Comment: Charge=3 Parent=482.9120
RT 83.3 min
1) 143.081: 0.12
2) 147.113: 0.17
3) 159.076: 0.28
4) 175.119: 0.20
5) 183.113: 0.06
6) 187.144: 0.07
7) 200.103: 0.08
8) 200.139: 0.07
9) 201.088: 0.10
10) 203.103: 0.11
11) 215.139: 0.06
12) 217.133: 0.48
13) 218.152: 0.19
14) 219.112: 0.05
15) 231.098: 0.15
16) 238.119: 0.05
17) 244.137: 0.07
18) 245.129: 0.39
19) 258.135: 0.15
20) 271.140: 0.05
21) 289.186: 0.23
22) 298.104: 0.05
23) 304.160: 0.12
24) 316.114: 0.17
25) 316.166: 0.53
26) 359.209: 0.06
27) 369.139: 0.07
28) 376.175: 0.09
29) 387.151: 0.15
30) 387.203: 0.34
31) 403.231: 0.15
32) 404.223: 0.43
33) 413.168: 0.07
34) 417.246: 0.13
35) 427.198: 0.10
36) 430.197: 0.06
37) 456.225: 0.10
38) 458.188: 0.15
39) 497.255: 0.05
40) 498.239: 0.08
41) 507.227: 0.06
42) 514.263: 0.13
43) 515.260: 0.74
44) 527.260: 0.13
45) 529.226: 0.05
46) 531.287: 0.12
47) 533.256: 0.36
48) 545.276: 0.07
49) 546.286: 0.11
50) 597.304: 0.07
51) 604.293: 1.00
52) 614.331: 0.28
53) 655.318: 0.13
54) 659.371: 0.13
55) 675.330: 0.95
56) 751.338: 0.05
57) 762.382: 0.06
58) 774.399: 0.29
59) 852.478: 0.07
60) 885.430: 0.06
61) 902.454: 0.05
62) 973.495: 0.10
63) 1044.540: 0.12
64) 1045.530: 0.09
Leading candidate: GTPFAAQVAAEDAAK
Assignment confidence: confident, 99%
Molecular formula: C63H99N17O22; Error: -0.6 ppm; Matched intensity: 59%; Bonds covered: 11 of 14; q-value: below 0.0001; Source protein: Small ribosomal subunit protein uS11 (rpsK, Q6MJ34); Neutral mass: 1445.714 Da; Residues the ladder does not order: G1-T2, P3-F4, E11-D12
Fragment ions:
147.113	y1
159.076	b2
200.139	y2-H2O
218.152	y2
238.119	b3-H2O
271.140	internal AAQ
289.186	y3
298.104	internal AED-H2O
316.114	internal AED
316.166	internal PFA
387.151	internal AAED
387.203	internal PFAA
456.225	b5-H2O
515.260	internal PFAAQ
527.260	b6-H2O
533.256	y5
545.276	b6
604.293	y6
614.331	internal PFAAQV
655.318	b7-H2O
675.330	y7
774.399	y8
885.430	y9-NH3
902.454	y9
973.495	y10
1044.540	y11

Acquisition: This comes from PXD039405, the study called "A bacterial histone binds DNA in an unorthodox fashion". Sample details: organism: Bdellovibrio bacteriovorus; material: cells; extract: whole cell extract; method: Q Exactive, HCD, 120 min gradient. Peptides were produced with trypsin as the protease. Note that fragmentation was by HCD.